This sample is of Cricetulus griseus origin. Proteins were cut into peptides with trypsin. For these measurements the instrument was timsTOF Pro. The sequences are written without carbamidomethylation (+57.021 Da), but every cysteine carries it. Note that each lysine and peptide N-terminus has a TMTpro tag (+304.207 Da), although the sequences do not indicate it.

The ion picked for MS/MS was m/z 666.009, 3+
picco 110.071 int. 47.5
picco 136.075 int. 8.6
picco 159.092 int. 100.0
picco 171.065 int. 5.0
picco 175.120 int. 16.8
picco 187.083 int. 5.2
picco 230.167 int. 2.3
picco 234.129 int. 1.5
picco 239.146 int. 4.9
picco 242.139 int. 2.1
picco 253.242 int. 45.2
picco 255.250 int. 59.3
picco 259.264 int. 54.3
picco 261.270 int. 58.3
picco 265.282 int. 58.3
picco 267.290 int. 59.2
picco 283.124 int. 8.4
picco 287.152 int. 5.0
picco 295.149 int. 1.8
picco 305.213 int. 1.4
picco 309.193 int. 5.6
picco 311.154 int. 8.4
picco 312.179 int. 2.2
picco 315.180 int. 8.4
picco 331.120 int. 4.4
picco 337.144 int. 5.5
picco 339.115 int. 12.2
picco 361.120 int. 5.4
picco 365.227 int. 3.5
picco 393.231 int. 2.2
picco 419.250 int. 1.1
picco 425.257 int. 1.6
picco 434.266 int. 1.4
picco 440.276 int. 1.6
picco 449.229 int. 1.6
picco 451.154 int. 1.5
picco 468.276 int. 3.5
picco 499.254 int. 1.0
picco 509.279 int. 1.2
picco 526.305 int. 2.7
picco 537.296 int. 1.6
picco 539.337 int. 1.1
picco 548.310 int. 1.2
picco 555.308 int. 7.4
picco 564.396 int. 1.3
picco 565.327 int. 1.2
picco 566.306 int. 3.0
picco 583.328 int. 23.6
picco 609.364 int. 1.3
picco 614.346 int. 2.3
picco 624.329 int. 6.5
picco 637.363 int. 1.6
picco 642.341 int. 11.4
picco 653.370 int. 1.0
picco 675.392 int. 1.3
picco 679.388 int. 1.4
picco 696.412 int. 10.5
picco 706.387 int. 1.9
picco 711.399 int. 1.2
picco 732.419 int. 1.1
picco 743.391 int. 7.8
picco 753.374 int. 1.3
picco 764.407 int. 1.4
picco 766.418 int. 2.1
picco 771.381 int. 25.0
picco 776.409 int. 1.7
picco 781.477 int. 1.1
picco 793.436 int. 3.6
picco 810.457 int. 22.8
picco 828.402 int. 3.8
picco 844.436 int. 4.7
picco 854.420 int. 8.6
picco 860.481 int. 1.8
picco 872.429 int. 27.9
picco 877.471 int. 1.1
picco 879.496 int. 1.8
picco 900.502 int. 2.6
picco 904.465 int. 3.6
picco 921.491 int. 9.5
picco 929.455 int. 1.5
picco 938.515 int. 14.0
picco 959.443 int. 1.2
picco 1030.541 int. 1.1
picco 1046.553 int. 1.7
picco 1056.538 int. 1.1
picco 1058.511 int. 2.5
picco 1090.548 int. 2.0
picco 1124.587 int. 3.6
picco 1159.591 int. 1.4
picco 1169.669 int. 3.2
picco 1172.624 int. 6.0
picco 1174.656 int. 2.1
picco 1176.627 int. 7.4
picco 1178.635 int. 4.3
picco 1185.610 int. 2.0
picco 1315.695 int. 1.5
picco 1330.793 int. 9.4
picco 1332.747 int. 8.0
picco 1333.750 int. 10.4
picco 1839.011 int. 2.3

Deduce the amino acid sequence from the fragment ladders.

The uncharged mass of the precursor at m/z 666.009 (3+) is 1995.005 Da.

y series | from C-terminus | start H2O + H+ (19.018):
y1 175.120: +156.102 = R
y2 312.179: +137.059 = H
y3 425.257: +113.078 = L/I
y4 526.305: +101.048 = T
y5 583.328: +57.023 = G
y6 696.412: +113.084 = L/I
y7 810.457: +114.045 = N
y8 938.515: +128.058 = Q
y9 1124.587: +186.072 = W
How far from the last y ion to MH+? 871.43 = a gap, not read here

b series from the N-terminal end, starting value H+ (1.007):
b1 468.276: +467.269 = Y with the terminal +304.21
b2 555.308: +87.032 = S
b3 642.341: +87.033 = S
b4 771.381: +129.040 = E
b5 872.429: +101.048 = T
b6 1058.511: +186.082 = W

Calculated mass 1995.013 Da; matched peptide YSSETWQNLGTLHR. Note that the steps do not separate L from I.

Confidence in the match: 0.99
Marked peaks:
159.092  W immonium
110.071  H immonium
872.429  b_5
771.381  b_4
583.328  y_5
810.457  y_7
175.120  y_1
938.515  y_8
642.341  b_3
696.412  y_6
921.491  y_8-NH3
854.420  b_5-H2O
136.075  Y immonium
743.391  a_4
555.308  b_2
624.329  b_3-H2O
844.436  a_5
793.436  y_7-NH3
1124.587  y_9
468.276  b_1
566.306  y_5-NH3
526.305  y_4
1058.511  b_6
614.346  a_3
312.179  y_2
295.149  y_2-NH3
537.296  b_2-H2O
425.257  y_3
440.276  a_1
305.213  whole tag
679.388  y_6-NH3
753.374  b_4-H2O
565.327  y_5-H2O
509.279  y_4-NH3